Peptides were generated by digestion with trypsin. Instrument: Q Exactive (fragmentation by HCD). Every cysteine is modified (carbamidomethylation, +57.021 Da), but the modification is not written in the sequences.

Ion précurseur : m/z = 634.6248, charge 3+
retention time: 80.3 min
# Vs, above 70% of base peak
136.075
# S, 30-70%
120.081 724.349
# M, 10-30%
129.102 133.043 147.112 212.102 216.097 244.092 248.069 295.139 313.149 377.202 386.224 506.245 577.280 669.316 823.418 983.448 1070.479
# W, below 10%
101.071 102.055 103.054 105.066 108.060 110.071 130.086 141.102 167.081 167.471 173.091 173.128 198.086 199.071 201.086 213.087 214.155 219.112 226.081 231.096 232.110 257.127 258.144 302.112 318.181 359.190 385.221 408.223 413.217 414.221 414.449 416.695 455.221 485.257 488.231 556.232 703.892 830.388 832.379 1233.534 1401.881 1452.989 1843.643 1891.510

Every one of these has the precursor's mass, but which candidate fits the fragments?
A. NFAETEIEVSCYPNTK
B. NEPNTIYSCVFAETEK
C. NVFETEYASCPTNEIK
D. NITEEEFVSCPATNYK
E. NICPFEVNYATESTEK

Result: B, NEPNTIYSCVFAETEK. How many b and y ions match? 1 for A, 13 for B, 1 for C, 1 for D and 2 for E.

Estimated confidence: 0.99
Assigned peaks: 102.055 imm E, 120.081 imm F, 129.102 y1-H2O, 130.086 y1-NH3, 133.043 imm C(cam), 136.075 imm Y, 147.112 y1, 173.091 internal AE-CO, 201.086 internal AE, 212.102 internal PN, 213.087 internal ET-H2O, 216.097 a2, 219.112 internal FA, 226.081 b2-H2O, 231.096 internal ET, 244.092 b2, 248.069 internal SC, 258.144 y2-H2O, 313.149 a3, 318.181 internal VFA, 359.190 y3-H2O, 377.202 y3, 488.231 y4-H2O, 506.245 y4, 556.232 b5, 577.280 y5, 669.316 b6, 724.349 y6, 823.418 y7, 832.379 b7, 983.448 y8, 1070.479 y9, 1233.534 y10